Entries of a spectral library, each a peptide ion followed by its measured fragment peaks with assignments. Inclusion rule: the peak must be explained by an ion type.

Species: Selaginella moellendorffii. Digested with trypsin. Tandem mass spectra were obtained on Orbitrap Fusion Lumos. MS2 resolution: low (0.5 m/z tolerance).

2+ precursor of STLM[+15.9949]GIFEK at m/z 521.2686
423.32 123 y3
424.41 30 y3 M+1
427.42 320 y7++
431.36 49 b4-H2O
449.38 58 b4
512.63 999 precursor-H2O++
593.43 179 y5
594.42 63 y5 M+1
601.49 44 b6-H2O
619.57 60 b6
620.45 19 b6 M+1
740.68 163 y6
741.53 78 y6 M+1
748.57 30 b7-H2O
766.61 45 b7
853.64 256 y7
854.65 80 y7 M+1
895.64 39 b8
896.73 24 b8 M+1
Match probability: 0.99